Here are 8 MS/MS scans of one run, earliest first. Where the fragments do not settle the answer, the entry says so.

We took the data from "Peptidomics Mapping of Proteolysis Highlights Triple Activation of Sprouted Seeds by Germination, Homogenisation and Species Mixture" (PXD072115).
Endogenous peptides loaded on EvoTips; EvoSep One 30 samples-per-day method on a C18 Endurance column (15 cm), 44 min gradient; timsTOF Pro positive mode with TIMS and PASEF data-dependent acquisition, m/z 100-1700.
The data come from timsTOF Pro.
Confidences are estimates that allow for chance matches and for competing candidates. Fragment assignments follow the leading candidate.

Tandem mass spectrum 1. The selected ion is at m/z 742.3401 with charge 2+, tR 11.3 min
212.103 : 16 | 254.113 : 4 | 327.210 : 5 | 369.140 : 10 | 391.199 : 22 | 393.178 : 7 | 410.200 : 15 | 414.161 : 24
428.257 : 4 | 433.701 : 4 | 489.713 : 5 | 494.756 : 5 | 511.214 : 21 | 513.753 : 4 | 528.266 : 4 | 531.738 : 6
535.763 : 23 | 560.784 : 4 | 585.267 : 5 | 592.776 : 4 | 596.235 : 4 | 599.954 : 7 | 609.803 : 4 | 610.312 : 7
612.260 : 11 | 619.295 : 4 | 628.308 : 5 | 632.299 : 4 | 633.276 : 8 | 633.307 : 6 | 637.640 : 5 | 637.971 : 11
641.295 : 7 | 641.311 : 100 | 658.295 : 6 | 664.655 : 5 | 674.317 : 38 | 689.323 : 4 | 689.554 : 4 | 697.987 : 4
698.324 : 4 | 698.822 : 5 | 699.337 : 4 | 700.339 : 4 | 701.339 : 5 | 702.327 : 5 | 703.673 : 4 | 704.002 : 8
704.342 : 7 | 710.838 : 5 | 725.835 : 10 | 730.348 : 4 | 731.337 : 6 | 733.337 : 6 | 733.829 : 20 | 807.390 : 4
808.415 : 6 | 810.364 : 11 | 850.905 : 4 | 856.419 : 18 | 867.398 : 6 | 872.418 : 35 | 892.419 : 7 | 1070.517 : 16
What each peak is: 212.103 = int PN, 391.199 = y3, 410.200 = int PNPT, 414.161 = b4, 511.214 = b5, 535.763 = y10++, 560.784 = y11-CH4SO++, 592.776 = y11++, 612.260 = b6, 632.299 = y12-H2O++, 641.311 = y12++, 674.317 = y6, 698.822 = y13++, 733.337 = parent-H2O++, 733.829 = parent-NH3++, 808.415 = y8-CH4SO, 810.364 = b8, 872.418 = y8, 1070.517 = y10
Putative peptide: SDPNPTPTPGEPM(+15.99)K - 0.99
Modified residues: oxidation on M13
Organism: Cicer arietinum

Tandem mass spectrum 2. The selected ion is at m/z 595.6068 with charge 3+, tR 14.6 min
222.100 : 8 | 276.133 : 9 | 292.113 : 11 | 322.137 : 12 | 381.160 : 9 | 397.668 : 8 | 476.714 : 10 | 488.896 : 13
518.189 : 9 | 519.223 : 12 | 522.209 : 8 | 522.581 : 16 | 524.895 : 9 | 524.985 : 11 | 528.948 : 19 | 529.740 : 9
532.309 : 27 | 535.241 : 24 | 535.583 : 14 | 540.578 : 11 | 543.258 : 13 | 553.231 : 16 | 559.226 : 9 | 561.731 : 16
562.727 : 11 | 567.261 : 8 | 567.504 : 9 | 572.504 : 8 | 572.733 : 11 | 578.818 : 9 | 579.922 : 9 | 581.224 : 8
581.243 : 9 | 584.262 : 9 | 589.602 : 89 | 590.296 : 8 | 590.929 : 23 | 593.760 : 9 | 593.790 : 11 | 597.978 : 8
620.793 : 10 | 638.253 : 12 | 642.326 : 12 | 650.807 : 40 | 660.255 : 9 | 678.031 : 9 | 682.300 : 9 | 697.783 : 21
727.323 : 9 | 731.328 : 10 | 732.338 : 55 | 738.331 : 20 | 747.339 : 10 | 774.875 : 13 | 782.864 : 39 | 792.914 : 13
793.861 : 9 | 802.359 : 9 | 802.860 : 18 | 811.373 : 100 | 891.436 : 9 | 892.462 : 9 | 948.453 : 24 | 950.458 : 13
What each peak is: 322.137 = b3, 532.309 = y6, 543.258 = y13++, 561.731 = b12++, 589.602 = parent-H2O+++, 593.790 = y14++, 650.807 = y15++, 697.783 = b15-NH3++, 732.338 = y16++, 782.864 = y17++, 802.359 = y18-H2O++, 802.860 = y18-NH3++, 811.373 = y18++, 891.436 = y11, 948.453 = y12
Putative peptide: YGTYNTHGGGGGMTGAVGK - 0.99
Modified residues: none
Organism: Cicer arietinum

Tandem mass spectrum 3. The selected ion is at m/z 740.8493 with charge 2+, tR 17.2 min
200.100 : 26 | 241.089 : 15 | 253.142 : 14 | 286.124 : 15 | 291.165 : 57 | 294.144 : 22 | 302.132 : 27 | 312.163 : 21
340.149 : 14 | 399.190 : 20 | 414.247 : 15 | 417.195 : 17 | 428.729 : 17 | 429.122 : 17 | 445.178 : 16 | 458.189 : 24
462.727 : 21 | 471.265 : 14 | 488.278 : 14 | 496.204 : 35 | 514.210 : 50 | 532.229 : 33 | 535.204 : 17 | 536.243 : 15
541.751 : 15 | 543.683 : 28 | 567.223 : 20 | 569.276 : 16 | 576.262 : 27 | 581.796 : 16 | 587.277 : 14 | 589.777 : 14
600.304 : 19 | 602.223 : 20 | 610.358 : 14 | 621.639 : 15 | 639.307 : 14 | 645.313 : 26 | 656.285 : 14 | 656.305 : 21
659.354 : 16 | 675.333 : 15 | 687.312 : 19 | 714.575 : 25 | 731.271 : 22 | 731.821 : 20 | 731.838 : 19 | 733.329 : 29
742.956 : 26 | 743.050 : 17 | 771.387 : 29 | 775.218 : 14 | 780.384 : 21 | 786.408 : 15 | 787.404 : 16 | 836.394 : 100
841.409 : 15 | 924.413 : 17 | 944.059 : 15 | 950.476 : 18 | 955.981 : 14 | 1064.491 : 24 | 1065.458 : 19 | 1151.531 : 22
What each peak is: 291.165 = y3, 302.132 = int VSD, 399.190 = b4-H2O, 417.195 = b4, 514.210 = b5-H2O, 532.229 = b5, 576.262 = y11++, 645.313 = b6, 731.838 = parent-H2O++, 836.394 = y8, 1064.491 = y10, 1151.531 = y11
Putative peptide: ETVSDIGNNM(+15.99)IKSG - 0.65 or something else - 0.35

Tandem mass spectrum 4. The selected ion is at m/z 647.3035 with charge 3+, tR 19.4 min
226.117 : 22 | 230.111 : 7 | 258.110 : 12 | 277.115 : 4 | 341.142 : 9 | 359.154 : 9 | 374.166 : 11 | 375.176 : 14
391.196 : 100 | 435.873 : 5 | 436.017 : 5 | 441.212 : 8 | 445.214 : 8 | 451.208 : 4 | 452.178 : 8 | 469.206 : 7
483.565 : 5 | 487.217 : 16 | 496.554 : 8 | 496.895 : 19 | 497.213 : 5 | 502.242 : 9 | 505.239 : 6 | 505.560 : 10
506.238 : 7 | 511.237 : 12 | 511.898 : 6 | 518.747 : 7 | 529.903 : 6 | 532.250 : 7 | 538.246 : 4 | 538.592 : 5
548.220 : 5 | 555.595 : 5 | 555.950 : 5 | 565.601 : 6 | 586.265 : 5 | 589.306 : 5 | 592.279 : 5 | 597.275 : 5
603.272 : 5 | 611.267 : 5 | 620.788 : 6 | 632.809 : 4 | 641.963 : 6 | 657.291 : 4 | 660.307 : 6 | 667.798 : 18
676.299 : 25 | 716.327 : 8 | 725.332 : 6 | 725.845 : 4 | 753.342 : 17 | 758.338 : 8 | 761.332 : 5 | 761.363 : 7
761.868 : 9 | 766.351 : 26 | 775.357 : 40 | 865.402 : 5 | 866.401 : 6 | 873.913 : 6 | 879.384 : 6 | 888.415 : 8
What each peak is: 226.117 = int QP, 230.111 = a2, 258.110 = b2, 277.115 = y2-NH3, 341.142 = b3-H2O, 359.154 = b3, 374.166 = y3-NH3, 391.196 = y3, 441.212 = b8-NH3++, 469.206 = b4-H2O, 487.217 = b4, 586.265 = y10++, 589.306 = y5, 667.798 = b12-NH3++, 676.299 = b12++, 716.327 = b13-NH3++, 766.351 = b14-H2O++, 775.357 = b14++, 879.384 = b16-NH3++
Putative peptide: QETQPGKEHAMNPTPQF - 0.90
Modified residues: none
Organism: Cicer arietinum

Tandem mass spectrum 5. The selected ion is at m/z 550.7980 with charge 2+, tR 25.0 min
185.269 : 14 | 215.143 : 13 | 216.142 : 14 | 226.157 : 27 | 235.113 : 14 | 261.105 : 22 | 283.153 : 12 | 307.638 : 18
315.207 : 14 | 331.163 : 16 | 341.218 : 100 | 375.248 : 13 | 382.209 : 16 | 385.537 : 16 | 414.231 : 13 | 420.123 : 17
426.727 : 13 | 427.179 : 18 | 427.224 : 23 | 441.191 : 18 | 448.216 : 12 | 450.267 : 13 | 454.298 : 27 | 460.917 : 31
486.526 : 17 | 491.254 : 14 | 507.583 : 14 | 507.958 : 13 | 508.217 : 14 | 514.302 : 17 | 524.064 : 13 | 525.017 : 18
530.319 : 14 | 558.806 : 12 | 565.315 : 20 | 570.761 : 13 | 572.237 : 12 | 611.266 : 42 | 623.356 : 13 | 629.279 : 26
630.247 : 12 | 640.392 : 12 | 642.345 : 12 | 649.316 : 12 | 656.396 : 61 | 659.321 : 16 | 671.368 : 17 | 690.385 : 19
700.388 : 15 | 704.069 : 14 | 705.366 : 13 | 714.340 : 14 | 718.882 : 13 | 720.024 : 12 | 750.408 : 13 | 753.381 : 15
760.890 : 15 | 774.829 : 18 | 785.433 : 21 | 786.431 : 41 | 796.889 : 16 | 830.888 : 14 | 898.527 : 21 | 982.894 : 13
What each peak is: 226.157 = y2-H2O, 341.218 = y3, 427.179 = b4-H2O, 454.298 = y4, 629.279 = b6-H2O, 656.396 = y6, 785.433 = y7, 898.527 = y8
Putative peptide: SDLETTIPKP - 0.99
Modified residues: none
Organism: Cicer arietinum

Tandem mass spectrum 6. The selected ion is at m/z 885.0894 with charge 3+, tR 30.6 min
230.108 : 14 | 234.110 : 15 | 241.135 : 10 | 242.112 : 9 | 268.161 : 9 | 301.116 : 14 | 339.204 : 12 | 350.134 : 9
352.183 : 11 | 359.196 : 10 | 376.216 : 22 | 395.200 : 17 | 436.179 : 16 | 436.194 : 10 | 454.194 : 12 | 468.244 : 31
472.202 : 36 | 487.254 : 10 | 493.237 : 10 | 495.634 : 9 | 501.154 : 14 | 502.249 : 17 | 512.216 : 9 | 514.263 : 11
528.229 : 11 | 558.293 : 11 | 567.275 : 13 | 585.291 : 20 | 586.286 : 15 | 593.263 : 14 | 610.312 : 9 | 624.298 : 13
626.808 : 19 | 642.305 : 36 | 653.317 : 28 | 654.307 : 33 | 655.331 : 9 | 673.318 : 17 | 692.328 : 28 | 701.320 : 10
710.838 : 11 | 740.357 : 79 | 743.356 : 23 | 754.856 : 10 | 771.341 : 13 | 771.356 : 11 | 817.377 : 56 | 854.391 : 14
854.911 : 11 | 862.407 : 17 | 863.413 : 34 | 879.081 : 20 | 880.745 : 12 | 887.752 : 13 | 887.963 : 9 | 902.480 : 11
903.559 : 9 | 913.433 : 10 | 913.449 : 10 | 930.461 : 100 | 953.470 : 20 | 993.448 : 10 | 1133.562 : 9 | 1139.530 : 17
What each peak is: 301.116 = int GEN, 339.204 = b3, 350.134 = int GEY, 359.196 = y3-NH3, 376.216 = y3, 468.244 = b4, 472.202 = int PTSEG, 626.808 = y11++, 653.317 = y5, 654.307 = b6, 655.331 = y12++, 710.838 = y13-H2O++, 740.357 = y6, 754.856 = y14-NH3++, 817.377 = b7, 862.407 = y16++, 879.081 = parent-H2O+++, 913.433 = b8-NH3, 930.461 = b8, 953.470 = y8, 1139.530 = y10
Putative peptide: PLQEGEYIPTSEGIGENVSNYTQK - 0.99
Modified residues: none
Organism: Cicer arietinum

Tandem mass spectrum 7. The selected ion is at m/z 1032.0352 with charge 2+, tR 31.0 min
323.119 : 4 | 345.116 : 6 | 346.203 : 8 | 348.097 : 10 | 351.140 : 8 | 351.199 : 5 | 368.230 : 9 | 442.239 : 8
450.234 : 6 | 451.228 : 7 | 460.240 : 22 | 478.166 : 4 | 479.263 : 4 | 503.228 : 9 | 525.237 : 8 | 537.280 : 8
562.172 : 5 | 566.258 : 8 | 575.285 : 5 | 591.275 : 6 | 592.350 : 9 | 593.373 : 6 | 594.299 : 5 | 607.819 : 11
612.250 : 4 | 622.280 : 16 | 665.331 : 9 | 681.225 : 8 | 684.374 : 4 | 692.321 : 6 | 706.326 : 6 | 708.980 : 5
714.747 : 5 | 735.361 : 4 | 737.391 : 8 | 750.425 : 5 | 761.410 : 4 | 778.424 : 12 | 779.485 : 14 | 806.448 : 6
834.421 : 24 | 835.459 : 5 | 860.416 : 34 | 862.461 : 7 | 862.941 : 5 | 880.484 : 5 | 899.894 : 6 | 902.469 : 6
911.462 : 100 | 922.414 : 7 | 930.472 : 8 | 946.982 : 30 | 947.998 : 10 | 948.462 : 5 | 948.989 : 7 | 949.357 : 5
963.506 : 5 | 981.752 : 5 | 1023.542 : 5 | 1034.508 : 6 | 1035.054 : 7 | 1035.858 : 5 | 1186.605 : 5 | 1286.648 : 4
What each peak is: 460.240 = y4, 537.280 = int PGPVW, 591.275 = y5, 592.350 = b7, 692.321 = y6, 750.425 = a8, 778.424 = b8, 834.421 = y15++, 860.416 = y8, 862.941 = y16++, 902.469 = y17-H2O++, 911.462 = y17++, 946.982 = y18++, 1186.605 = b12-NH3
Putative peptide: AVAPGPVWTPVQPATMPSEK - 0.99
Modified residues: none
Organism: Cicer arietinum

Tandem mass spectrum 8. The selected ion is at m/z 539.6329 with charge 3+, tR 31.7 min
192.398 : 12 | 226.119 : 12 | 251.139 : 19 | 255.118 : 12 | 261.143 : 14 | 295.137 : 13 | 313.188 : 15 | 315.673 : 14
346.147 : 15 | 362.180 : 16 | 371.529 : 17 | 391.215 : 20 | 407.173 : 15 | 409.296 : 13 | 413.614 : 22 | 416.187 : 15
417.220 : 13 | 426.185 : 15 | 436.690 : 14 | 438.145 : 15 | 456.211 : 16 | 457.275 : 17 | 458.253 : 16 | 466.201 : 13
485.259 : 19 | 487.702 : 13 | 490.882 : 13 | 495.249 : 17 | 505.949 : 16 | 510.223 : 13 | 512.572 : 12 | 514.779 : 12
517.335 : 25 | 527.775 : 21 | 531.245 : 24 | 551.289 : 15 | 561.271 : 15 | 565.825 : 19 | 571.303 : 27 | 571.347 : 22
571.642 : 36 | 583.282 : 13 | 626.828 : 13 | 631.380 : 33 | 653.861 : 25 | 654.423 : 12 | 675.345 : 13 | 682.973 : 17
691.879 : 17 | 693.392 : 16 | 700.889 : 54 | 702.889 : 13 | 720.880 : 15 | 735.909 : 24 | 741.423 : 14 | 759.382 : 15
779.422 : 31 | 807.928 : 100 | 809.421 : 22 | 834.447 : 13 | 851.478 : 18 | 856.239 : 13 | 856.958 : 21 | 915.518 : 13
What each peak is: 313.188 = b3, 565.825 = y11++, 631.380 = y6, 693.392 = y14-H2O++
Putative peptide: NVVSSIGETVGKLGEK - 0.25 or something else - 0.75